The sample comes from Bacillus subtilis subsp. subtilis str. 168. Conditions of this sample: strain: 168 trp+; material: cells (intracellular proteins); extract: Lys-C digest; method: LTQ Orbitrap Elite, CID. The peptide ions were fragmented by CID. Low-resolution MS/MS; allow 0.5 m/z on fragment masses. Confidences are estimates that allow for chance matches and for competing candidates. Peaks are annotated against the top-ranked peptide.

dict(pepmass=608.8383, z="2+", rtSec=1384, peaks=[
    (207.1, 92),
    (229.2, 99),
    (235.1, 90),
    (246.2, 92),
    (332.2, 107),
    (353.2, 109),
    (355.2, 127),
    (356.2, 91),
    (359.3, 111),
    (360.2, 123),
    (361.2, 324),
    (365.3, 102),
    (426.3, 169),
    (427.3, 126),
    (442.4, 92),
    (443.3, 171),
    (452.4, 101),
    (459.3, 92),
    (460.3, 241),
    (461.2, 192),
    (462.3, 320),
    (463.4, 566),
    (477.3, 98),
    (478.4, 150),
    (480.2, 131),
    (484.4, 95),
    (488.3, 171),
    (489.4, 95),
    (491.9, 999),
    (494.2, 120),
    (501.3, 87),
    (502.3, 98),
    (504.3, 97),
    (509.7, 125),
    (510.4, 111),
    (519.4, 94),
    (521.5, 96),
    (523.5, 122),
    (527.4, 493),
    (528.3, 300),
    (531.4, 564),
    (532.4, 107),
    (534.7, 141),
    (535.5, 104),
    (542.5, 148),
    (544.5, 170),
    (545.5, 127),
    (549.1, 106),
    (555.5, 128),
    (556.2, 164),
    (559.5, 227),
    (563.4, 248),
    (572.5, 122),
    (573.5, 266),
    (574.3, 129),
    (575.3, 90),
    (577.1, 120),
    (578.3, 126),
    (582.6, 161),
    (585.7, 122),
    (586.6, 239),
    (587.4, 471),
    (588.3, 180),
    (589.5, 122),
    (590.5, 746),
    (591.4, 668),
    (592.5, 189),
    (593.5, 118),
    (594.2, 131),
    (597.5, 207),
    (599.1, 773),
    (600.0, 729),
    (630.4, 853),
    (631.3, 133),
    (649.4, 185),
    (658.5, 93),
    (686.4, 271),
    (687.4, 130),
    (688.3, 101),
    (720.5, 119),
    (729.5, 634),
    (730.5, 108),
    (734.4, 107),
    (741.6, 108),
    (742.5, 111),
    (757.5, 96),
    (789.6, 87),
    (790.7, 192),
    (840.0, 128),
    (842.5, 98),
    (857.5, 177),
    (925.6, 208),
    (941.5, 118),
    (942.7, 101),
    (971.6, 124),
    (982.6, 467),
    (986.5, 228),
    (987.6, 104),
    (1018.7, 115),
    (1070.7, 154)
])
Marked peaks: 332.2 is y3 | 460.3 is y4 | 531.4 is y5 | 630.4 is y6 | 729.5 is y7 | 925.6 is y9 | 463.4 is y9^2+ | 982.6 is y10 | 491.9 is y10^2+ | 573.5 is y11^2+ | 235.1 is b2 | 488.3 is b5 | 587.4 is b6 | 686.4 is b7 | 757.5 is b8 | 1070.7 is b11 | 443.3 is y4-NH3 | 207.1 is a2 | 361.2 is a4 | 532.4 is y5 isotope | 588.3 is b6 isotope | 631.3 is y6 isotope | 687.4 is b7 isotope | 730.5 is y7 isotope
Match: AYGPVVVAQNAK
Confidence: 0.99
Elemental formula: C55H89N15O16 | Precursor mass error: +0.7 ppm | Intensity explained: 36% | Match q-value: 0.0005 | Source protein: Pyruvate kinase (pyk, P80885) | Residues: 487-498 | Protein's organism: Bacillus subtilis | Measured neutral mass: 1215.662 Da | Residues the ladder does not order: P4-V5, N10-A11